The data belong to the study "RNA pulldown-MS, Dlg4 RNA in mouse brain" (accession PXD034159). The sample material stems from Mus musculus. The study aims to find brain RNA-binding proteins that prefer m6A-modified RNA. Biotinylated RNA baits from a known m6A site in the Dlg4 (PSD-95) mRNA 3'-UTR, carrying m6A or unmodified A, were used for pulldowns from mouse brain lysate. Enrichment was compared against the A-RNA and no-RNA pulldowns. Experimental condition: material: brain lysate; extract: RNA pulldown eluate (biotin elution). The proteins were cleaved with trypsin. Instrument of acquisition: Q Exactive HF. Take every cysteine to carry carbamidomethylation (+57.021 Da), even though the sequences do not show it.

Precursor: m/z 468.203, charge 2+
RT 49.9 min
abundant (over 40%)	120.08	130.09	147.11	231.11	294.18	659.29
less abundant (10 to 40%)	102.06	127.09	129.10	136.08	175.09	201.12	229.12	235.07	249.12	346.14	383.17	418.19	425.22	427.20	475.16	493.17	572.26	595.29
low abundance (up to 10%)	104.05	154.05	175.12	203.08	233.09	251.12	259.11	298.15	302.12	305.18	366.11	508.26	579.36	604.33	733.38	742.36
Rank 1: EFSM(+15.99)MFK
Estimated confidence: 0.98
Modified residues: oxidation on M4
Formula: C42H62N8O12S2
Calculated monoisotopic mass: 934.3929 Da
Explained intensity: 62%
Bond coverage: 5 of 6
Protein's organism: Mus musculus
Residues whose order the peaks leave open: E1-F2
Labelled peaks: [(102.06, "a1"), (104.05, "immonium M"), (120.08, "immonium F"), (129.10, "y1-H2O"), (130.09, "y1-NH3"), (147.11, "y1"), (235.07, "int. SM(+15.99)"), (249.12, "a2"), (259.11, "b2-H2O"), (294.18, "y2"), (346.14, "b3-H2O"), (366.11, "int. SM(+15.99)M"), (425.22, "y3"), (493.17, "b4-H2O"), (508.26, "y4-CH4SO"), (572.26, "y4"), (595.29, "y5-CH4SO"), (659.29, "y5"), (742.36, "y6-CH4SO")]